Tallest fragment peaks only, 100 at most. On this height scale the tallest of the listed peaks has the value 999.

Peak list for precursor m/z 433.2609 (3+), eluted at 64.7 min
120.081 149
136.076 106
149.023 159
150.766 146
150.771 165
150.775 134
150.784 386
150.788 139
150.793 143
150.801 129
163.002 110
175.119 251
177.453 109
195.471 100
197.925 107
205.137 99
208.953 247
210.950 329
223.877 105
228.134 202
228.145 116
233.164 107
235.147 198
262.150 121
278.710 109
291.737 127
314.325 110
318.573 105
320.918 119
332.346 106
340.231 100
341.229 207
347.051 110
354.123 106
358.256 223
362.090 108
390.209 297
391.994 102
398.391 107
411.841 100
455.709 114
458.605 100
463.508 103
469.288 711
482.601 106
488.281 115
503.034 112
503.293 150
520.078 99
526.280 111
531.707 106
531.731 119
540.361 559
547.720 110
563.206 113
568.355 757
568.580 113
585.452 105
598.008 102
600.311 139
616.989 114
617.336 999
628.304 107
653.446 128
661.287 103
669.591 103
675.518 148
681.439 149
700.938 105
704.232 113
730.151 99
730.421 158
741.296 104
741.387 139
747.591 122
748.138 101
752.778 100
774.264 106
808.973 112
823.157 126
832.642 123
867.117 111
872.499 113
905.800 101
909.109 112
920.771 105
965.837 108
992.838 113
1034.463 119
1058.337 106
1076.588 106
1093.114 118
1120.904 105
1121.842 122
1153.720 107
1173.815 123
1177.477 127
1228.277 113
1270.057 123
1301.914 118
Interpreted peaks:
* 175.119 = y1
* 228.145 = b2
* 235.147 = b4 2+
* 262.150 = y2
* 341.229 = b3
* 390.209 = y3
* 469.288 = b4
* 503.293 = y4
* 540.361 = a5
* 568.355 = b5
* 600.311 = y5-NH3
* 617.336 = y5
* 653.446 = a6
* 681.439 = b6
* 730.421 = y6
Interpretation: RALQVLNLQSR
Match probability: 0.99
Precursor error: -1.3 ppm
Bonds covered: 9 of 10
Observed mass: 1296.761 Da
Residues whose order the peaks leave open: R1-A2

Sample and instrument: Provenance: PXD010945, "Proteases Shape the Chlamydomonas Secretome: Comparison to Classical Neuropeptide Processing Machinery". Species sampled: Chlamydomonas reinhardtii. The sample: material: soluble secretome of mating gametes; extract: SDS-PAGE gel slice, tryptic digest. Proteins were cut into peptides with trypsin. Measured on Orbitrap Fusion.